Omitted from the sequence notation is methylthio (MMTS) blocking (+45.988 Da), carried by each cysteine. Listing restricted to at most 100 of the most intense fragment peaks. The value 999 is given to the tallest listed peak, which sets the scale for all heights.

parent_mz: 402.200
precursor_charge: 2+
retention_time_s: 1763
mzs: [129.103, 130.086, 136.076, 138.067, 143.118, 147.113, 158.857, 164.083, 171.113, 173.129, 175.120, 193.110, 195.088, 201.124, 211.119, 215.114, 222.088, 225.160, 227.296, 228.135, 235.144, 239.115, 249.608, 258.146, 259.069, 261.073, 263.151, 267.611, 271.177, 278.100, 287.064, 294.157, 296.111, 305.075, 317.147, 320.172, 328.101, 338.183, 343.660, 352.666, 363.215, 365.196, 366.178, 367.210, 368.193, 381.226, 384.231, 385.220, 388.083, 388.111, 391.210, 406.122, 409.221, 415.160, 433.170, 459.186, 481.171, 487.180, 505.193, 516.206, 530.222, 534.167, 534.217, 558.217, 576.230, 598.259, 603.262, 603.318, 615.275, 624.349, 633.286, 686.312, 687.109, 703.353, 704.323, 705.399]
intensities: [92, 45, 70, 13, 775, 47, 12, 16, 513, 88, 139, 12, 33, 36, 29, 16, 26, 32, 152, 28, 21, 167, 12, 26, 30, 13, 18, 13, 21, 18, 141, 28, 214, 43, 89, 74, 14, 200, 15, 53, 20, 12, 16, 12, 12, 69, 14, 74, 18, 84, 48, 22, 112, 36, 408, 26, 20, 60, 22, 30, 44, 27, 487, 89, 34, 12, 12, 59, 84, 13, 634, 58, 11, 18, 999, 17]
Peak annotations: 147.113 (y1 +K), 296.111 (y2 +C), 433.170 (y3 +H), 534.217 (y4 +T), 267.611 (y4^2), 633.286 (y5 +V), 317.147 (y5^2), 704.323 (y6 +A), 352.666 (y6^2), 171.113 (b2 +VA), 129.103 (y1-H2O), 130.086 (y1-NH3), 278.100 (y2-H2O), 415.160 (y3-H2O), 516.206 (y4-H2O), 615.275 (y5-H2O), 686.312 (y6-H2O), 343.660 (y6-H2O^2), 143.118 (a2), 173.129 (int VT-CO), 201.124 (int VT), 211.119 (int TH-CO), 239.115 (int TH), 259.069 (int HC-CO), 287.064 (int HC), 320.172 (int VTH-H2O), 338.183 (int VTH), 388.111 (int THC), 409.221 (int AVTH), 487.180 (int VTHC)
Peptide candidates:
1. VAVTHCK - 99%
Modified residues: only the fixed ones
Formula: C33H58N10O9S2
Matched intensity: 79%
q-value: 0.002
Precursor neutral mass: 802.385 Da
Cleavage: one end was not made by the enzyme
Order not shown by the fragments: none

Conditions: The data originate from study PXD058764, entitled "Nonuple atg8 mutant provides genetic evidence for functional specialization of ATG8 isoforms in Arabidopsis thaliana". This one is from Arabidopsis thaliana. Experimental condition: strain: Col-0; material: seedlings, 7-day-old; extract: streptavidin pull-down of biotinylated proteins, on-bead trypsin digest. Enzyme used for proteolysis: trypsin. The instrument was Orbitrap Exploris 480, and the fragmentation method was HCD.